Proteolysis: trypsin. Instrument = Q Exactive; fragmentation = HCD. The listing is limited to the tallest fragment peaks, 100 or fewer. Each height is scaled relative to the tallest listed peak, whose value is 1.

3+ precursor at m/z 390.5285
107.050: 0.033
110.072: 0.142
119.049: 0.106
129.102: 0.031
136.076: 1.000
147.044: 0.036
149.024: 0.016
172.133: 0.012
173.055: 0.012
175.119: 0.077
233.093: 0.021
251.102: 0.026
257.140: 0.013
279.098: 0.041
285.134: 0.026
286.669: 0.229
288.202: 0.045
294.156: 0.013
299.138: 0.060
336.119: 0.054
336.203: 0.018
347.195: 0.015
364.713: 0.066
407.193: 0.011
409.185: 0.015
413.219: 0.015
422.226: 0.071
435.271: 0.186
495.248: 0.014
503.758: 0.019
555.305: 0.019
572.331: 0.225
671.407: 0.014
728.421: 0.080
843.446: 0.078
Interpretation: YYDGVHFLR
Probability correct: 99%
Lower-ranked matches: none close
Formula: C56H76N14O14; Precursor error: -2.5 ppm; Explained intensity: 90%; Cleavages seen: 8 of 8; Order taken from the database: none
Annotation: y1 = 175.12 | y2 = 288.20 | y3 = 435.27 | y4 = 572.33 | y4 2+ = 286.67 | y5 2+ = 336.20 | y6 = 728.42 | y6 2+ = 364.71 | y7 = 843.45 | y7 2+ = 422.23 | y8 2+ = 503.76 | y4-NH3 = 555.31 | y7-H2O 2+ = 413.22 | y8-NH3 2+ = 495.25 | a2 = 299.14 | DG internal = 173.06 | YD-CO internal = 251.10 | HF-CO internal = 257.14 | YD internal = 279.10 | HF internal = 285.13 | GVH internal = 294.16 | YDG internal = 336.12 | DGVH internal = 409.19 | imm. H = 110.07 | imm. Y = 136.08